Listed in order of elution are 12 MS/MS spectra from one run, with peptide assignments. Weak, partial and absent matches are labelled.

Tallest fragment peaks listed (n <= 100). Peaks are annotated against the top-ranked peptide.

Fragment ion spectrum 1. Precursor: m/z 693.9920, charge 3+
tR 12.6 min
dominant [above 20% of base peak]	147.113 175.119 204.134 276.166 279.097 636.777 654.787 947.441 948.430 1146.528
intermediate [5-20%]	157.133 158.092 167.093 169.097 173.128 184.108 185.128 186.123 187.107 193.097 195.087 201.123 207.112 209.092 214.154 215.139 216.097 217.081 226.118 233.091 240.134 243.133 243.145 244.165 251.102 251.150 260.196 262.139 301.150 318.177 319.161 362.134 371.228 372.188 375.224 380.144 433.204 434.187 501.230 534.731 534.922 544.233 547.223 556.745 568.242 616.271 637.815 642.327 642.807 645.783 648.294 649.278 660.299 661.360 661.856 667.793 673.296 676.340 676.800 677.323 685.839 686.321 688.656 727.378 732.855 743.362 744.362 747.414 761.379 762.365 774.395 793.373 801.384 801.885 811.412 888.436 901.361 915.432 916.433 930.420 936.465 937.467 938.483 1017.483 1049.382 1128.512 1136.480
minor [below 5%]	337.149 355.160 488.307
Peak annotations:
147.113 y1
204.134 y2
318.177 y3
433.204 y4
648.294 y6
761.379 y7
947.441 y9
732.855 y13²⁺
801.384 y14²⁺
279.097 b2
380.144 b3
616.271 b5
673.296 b6
337.149 b6²⁺
948.430 b8
660.299 b11²⁺
186.123 y2-H2O
187.107 y2-NH3
301.150 y3-NH3
544.233 y5-NH3
743.362 y7-H2O
372.188 y7-H2O²⁺
362.134 b3-H2O
930.420 b8-H2O
251.102 a2
Top candidate: YDTVHGQFK(+57.02)GEISQDNGK
How sure: favoured, 70%
Other possibilities: n/a

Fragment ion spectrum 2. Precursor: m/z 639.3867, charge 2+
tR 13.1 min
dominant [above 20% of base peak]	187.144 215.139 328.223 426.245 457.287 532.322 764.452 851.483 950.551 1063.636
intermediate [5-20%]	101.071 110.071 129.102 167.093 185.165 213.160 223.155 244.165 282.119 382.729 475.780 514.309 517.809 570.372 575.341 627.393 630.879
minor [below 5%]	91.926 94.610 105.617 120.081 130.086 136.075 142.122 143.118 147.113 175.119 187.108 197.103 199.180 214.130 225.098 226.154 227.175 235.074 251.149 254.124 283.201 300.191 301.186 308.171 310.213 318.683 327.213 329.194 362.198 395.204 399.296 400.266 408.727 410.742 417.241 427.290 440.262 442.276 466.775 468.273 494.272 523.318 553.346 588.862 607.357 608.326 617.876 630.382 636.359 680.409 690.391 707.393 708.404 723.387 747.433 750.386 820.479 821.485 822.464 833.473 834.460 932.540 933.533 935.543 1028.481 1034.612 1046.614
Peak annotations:
147.113 y1
244.165 y2
400.266 y3
457.287 y4
570.372 y5
764.452 y6
382.729 y6²⁺
851.483 y7
426.245 y7²⁺
950.551 y8
475.780 y8²⁺
1063.636 y9
532.322 y9²⁺
588.862 y10²⁺
215.139 b2
328.223 b3
427.290 b4
708.404 b6
821.485 b7
1034.612 b9
517.809 b9²⁺
129.102 y1-H2O
130.086 y1-NH3
226.154 y2-H2O
440.262 y4-NH3
553.346 y5-NH3
833.473 y7-H2O
834.460 y7-NH3
417.241 y7-H2O²⁺
932.540 y8-H2O
933.533 y8-NH3
466.775 y8-H2O²⁺
1046.614 y9-NH3
523.318 y9-H2O²⁺
310.213 b3-H2O
690.391 b6-H2O
187.144 a2
399.296 a4
680.409 a6
630.382 p-H2O²⁺
630.879 p-NH3²⁺
185.165 int LV-CO
187.108 int VS
199.180 int IL-CO
213.160 int LV
214.130 int GR
227.175 int IL
254.124 int SH(+57.02)-CO
282.119 int SH(+57.02)
300.191 int LVS
308.171 int H(+57.02)L
327.213 int LGR
395.204 int SH(+57.02)L
494.272 int LVSH(+57.02)
110.071 imm. H
Top candidate: TILVSH(+57.02)LGRPK
How sure: probable, 90%
Other possibilities: n/a

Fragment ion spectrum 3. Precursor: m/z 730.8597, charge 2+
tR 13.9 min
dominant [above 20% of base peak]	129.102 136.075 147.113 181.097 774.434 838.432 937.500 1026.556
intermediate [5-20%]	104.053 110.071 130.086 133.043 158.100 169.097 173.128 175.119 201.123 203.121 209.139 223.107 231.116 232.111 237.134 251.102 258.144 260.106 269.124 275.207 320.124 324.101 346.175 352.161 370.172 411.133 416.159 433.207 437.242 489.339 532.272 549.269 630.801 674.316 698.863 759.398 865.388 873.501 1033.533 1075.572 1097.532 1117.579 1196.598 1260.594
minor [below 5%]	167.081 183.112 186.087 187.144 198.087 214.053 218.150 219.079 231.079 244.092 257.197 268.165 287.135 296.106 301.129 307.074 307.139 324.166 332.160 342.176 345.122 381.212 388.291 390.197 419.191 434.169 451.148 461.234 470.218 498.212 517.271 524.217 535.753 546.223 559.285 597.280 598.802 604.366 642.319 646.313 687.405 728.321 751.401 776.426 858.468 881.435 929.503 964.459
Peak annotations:
147.113 y1
390.197 y3
461.234 y4
532.272 y5
646.313 y6
759.398 y7
858.468 y8
929.503 y9
1026.556 y10
186.087 b3
287.135 b4
434.169 b5
129.102 y1-H2O
130.086 y1-NH3
258.144 y2-H2O
269.124 b4-H2O
370.172 b5-CH4SO
416.159 b5-H2O
104.053 imm. M
Top candidate: AGGTM(+15.99)PAVLNAANEK isolated at M+1
How sure: probable, 90%
Other possibilities: n/a

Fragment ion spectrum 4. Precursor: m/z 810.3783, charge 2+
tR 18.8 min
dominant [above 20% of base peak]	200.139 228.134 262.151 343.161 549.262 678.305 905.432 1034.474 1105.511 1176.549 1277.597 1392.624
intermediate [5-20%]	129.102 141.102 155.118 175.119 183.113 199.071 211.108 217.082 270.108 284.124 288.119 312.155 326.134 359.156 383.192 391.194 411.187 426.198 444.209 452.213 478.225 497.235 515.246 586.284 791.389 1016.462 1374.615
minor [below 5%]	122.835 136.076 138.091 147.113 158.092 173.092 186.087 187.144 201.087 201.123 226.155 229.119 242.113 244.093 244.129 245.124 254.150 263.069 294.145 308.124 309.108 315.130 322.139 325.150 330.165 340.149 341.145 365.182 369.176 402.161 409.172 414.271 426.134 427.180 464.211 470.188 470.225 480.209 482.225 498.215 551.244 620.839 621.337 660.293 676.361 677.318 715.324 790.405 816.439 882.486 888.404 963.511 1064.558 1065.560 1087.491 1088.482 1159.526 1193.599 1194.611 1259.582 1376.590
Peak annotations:
175.119 y1
262.151 y2
391.194 y3
478.225 y4
549.262 y5
678.305 y6
791.389 y7
905.432 y8
1034.474 y9
1105.511 y10
1176.549 y11
1277.597 y12
1392.624 y13
228.134 b2
343.161 b3
444.209 b4
515.246 b5
586.284 b6
715.324 b7
158.092 y1-NH3
245.124 y2-NH3
660.293 y6-H2O
888.404 y8-NH3
1016.462 y9-H2O
1087.491 y10-H2O
1088.482 y10-NH3
1159.526 y11-NH3
1259.582 y12-H2O
1374.615 y13-H2O
211.108 b2-NH3
325.150 b3-H2O
326.134 b3-NH3
426.198 b4-H2O
427.180 b4-NH3
497.235 b5-H2O
498.215 b5-NH3
200.139 a2
173.092 int TA
199.071 int DT-H2O
201.087 int AE
201.123 int LD-CO
217.082 int DT
229.119 int LD
244.093 int EN
244.129 int TAA
270.108 int DTA-H2O
288.119 int DTA
312.155 int LDT-H2O
315.130 int AEN
330.165 int LDT
359.156 int DTAA
Top candidate: NLDTAAENLQ(+0.98)ASESR
How sure: secure, 98%
Other possibilities: n/a

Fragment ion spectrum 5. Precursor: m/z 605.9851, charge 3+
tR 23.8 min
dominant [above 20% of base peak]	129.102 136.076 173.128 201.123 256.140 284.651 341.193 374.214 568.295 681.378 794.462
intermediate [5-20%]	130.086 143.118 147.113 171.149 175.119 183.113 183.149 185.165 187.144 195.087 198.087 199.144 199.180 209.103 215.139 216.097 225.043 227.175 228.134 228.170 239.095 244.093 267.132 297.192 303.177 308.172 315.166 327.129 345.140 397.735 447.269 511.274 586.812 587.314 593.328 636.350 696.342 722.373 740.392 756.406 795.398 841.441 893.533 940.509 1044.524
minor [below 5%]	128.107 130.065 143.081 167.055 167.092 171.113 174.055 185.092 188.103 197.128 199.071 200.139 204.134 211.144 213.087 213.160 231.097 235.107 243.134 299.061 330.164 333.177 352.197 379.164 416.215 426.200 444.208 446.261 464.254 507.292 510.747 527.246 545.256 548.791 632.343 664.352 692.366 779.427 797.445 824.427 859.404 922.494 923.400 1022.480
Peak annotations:
175.119 y1
303.177 y2
374.214 y3
511.274 y4
256.140 y4²⁺
568.295 y5
284.651 y5²⁺
681.378 y6
341.193 y6²⁺
794.462 y7
397.735 y7²⁺
893.533 y8
447.269 y8²⁺
1044.524 y9
586.812 y10²⁺
636.350 y11²⁺
201.123 b2
315.166 b3
416.215 b4
545.256 b5
1022.480 b9
664.352 y6-NH3
183.113 b2-H2O
527.246 b5-H2O
173.128 a2
143.118 int LG-CO
167.092 int GH-CO
171.113 int LG
185.165 int VI-CO
188.103 int NT-CO
195.087 int GH
198.087 int NT-H2O
199.180 int IL-CO
200.139 int LN-CO
209.103 int HA
213.087 int TE-H2O
213.160 int VI
216.097 int NT
227.175 int IL
228.134 int LN
228.170 int VK
231.097 int TE
308.172 int LGH
327.129 int NTE-H2O
330.164 int TEV
345.140 int NTE
379.164 int VKC(+47.98)
444.208 int NTEV
587.314 y10²⁺ 13C
Top candidate: SLNTEVKC(+47.98)VILGHAQR
How sure: probable, 90%
Other possibilities: n/a

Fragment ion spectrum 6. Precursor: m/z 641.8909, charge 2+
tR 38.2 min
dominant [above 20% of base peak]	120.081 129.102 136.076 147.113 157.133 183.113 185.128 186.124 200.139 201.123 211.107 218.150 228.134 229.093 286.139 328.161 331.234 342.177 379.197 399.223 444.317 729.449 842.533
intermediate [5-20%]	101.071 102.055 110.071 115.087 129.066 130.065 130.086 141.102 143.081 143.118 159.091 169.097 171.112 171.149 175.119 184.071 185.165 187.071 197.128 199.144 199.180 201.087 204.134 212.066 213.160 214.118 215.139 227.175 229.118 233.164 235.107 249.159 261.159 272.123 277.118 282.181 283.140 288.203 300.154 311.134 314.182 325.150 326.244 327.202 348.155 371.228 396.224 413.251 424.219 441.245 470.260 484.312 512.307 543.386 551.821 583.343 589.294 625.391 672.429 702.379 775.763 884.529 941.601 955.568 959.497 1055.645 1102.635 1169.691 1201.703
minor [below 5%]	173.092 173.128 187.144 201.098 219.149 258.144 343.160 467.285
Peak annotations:
147.113 y1
218.150 y2
331.234 y3
444.317 y4
543.386 y5
672.429 y6
729.449 y7
842.533 y8
941.601 y9
1055.645 y10
1169.691 y11
228.134 b2
342.177 b3
441.245 b4
129.102 y1-H2O
130.086 y1-NH3
201.123 y2-NH3
211.107 b2-NH3
325.150 b3-NH3
424.219 b4-NH3
200.139 a2
314.182 a3
413.251 a4
286.139 int GQ(+0.98)V
300.154 int LGQ(+0.98)
326.244 int VLL
327.202 int NVL
328.161 int NNV
399.223 int VLGQ(+0.98)
Top candidate: INNVLGQ(+0.98)VLLAK
How sure: secure, 99%
Other possibilities: n/a

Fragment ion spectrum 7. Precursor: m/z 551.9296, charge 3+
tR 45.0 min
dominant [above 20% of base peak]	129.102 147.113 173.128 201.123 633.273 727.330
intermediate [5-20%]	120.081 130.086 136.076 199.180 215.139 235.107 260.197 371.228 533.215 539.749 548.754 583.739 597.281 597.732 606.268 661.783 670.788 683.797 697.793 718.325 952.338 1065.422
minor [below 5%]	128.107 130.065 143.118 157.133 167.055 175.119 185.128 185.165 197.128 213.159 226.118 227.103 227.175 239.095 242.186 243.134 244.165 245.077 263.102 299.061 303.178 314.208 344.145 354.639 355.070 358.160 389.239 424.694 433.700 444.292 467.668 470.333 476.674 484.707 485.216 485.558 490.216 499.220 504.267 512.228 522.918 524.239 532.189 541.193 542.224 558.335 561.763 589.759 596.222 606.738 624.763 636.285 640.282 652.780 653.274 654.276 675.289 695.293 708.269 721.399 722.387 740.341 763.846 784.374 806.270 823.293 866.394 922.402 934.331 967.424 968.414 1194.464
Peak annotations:
147.113 y1
260.197 y2
389.239 y3
866.394 y7
433.700 y7²⁺
499.220 y8²⁺
548.754 y9²⁺
606.268 y10²⁺
670.788 y11²⁺
727.330 y12²⁺
522.918 y13³⁺
201.123 b2
314.208 b3
129.102 y1-H2O
130.086 y1-NH3
242.186 y2-H2O
371.228 y3-H2O
424.694 y7-H2O²⁺
490.216 y8-H2O²⁺
539.749 y9-H2O²⁺
661.783 y11-H2O²⁺
718.325 y12-H2O²⁺
173.128 a2
199.180 int LI-CO
215.139 int IE-CO
226.118 int PQ
227.175 int LI
243.134 int IE
245.077 int ED
344.145 int EDV
358.160 int IED
Top candidate: SLIEDVMPQVDELK plus a calcium ion in place of two protons (+37.947 Da), site not determined
How sure: probable, 90%
Other possibilities: n/a

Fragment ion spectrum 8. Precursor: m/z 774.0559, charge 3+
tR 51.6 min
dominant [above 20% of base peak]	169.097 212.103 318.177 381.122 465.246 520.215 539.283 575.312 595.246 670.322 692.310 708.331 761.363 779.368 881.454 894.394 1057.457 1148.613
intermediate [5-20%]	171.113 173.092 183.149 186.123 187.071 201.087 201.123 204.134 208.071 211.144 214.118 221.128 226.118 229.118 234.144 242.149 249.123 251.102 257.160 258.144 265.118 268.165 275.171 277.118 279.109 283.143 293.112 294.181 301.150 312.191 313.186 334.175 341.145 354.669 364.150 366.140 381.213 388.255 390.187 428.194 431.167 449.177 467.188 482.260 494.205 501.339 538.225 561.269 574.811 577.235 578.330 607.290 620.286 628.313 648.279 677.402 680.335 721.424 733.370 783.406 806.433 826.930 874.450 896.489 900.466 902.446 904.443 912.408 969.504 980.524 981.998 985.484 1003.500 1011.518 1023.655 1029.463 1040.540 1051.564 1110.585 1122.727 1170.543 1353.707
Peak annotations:
204.134 y2
318.177 y3
465.246 y4
578.330 y5
677.402 y6
806.433 y7
969.504 y8
1040.540 y9
561.269 b5
692.310 b6
902.446 b8
1003.500 b9
186.123 y2-H2O
301.150 y3-NH3
628.313 b6-CH4SO
985.484 b9-H2O
874.450 a8
Top candidate: KM(+15.99)DVAMPITFEAYEVLFNGK isolated at M+1
How sure: probable, 85%
Other possibilities: n/a

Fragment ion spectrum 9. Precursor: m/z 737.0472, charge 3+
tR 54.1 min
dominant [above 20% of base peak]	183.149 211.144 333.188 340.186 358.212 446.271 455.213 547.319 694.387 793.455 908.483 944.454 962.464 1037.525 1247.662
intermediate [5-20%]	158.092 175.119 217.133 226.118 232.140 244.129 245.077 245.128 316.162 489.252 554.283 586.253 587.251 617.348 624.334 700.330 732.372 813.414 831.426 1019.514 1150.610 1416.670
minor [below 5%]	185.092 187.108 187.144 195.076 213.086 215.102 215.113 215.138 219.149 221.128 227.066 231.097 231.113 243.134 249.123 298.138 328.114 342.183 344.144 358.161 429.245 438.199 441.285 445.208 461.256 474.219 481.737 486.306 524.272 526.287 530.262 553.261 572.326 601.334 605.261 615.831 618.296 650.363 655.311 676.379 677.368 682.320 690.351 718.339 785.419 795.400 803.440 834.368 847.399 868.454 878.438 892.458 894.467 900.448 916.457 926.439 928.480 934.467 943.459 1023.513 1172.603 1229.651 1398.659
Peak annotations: -
Top candidate: none found

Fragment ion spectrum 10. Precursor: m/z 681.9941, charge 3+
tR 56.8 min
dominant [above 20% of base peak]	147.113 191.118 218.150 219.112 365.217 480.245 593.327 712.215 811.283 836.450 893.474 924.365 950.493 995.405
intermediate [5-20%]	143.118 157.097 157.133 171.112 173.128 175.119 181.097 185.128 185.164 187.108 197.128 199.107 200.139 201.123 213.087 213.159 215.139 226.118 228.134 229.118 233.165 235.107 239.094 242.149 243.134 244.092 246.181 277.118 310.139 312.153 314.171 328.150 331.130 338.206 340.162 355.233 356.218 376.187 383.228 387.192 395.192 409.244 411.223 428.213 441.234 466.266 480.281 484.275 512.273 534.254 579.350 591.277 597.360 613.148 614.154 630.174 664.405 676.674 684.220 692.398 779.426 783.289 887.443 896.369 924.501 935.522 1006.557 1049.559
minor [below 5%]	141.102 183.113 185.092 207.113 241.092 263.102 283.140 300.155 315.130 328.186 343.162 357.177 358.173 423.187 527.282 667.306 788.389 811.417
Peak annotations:
147.113 y1
218.150 y2
365.217 y3
183.113 y3²⁺
480.245 y4
593.327 y5
692.398 y6
779.426 y7
836.450 y8
893.474 y9
950.493 y10
1049.559 y11
219.112 b2
613.148 b5
712.215 b6
811.283 b7
924.365 b8
995.405 b9
200.139 y2-H2O
201.123 y2-NH3
191.118 a2
684.220 a6
783.289 a7
896.369 a8
143.118 int AV-CO
157.097 int VG
157.133 int LA-CO
171.112 int AV
185.128 int LA
185.164 int VL-CO
187.108 int SV
213.159 int VL
228.134 int AVG
229.118 int LD
235.107 int DF-CO
263.102 int DF
277.118 int FE
328.186 int VLD
376.187 int LDF
Top candidate: AFEPDVVLAVGGGSVLDFAK with an iron(III) ion in place of three protons (+52.911 Da) (unlocalised)
How sure: probable, 90%
Other possibilities: n/a

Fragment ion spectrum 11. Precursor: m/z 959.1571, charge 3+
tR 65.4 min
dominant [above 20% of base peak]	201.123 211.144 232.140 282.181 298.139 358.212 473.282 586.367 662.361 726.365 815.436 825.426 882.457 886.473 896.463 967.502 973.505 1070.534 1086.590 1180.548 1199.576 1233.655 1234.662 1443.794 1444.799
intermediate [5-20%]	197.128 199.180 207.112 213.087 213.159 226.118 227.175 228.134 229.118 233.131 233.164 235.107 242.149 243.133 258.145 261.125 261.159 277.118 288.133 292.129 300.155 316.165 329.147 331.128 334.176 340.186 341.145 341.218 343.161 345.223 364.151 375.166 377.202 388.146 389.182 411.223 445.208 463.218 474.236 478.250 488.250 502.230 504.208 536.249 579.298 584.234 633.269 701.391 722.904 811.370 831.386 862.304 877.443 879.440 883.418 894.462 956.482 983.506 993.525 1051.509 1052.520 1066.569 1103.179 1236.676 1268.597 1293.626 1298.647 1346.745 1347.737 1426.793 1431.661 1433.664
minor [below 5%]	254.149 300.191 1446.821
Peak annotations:
232.140 y2
345.223 y3
473.282 y4
586.367 y5
701.391 y6
815.436 y7
886.473 y8
973.505 y9
1086.590 y10
1233.655 y11
1346.745 y12
1443.794 y13
334.176 b3
463.218 b4
1268.597 b12
1431.661 b13
956.482 y9-NH3
478.250 y9-H2O²⁺
316.165 b3-H2O
445.208 b4-H2O
228.134 int LGG
343.161 int NDI
358.212 int PLF
364.151 int SFE
375.166 int GGYP
388.146 int SAND
1234.662 y11 13C
1347.737 y12 13C
1444.799 y13 13C
Top candidate: VSFEVGMYQLGGYPLFLSANDIQLGR isolated at M+1
How sure: secure, 99%
Other possibilities: n/a

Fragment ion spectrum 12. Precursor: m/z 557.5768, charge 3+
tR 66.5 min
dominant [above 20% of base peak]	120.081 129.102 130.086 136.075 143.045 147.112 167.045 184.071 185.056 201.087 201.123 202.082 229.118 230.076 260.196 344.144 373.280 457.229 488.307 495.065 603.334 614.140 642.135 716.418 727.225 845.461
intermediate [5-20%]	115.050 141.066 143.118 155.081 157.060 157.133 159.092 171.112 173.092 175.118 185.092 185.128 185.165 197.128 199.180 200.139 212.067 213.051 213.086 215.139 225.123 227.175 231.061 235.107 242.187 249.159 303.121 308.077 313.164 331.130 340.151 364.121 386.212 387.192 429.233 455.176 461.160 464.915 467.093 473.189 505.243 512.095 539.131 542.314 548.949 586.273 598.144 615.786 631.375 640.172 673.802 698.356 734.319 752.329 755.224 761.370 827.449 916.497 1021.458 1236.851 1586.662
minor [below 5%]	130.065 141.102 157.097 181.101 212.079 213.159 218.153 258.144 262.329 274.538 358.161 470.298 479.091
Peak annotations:
147.112 y1
260.196 y2
373.280 y3
488.307 y4
603.334 y5
716.418 y6
845.461 y7
916.497 y8
230.076 b2
495.065 b4
642.135 b5
755.224 b6
129.102 y1-H2O
130.086 y1-NH3
242.187 y2-H2O
470.298 y4-H2O
827.449 y7-H2O
212.067 b2-H2O
213.051 b2-NH3
202.082 a2
614.140 a5
727.225 a6
157.133 int LA-CO
173.092 int AE-CO
185.092 int DP-CO
185.128 int LA
199.180 int LL-CO
201.087 int AE
201.123 int LD-CO
213.086 int DP
227.175 int LL
229.118 int LD
231.061 int DD
340.151 int ELD-H2O
344.144 int LDD
358.161 int ELD
457.229 int LDDL
473.189 int ELDD
120.081 imm. F
Top candidate: NDPDFLAELDDLLK plus an iron(III) ion in place of three protons (+52.911 Da), site not determined
How sure: probable, 90%
Other possibilities: n/a

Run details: Recorded for this sample: organism: SEM1b microbial consortium (Ruminiclostridium thermocellum, Coprothermobacter proteolyticus, Methanothermobacter thermautotrophicus and others); material: cells from culture; medium: spruce cellulose medium; time: 13 h. Protein digestion was performed with trypsin. Spectra from Q Exactive, fragmentation method HCD.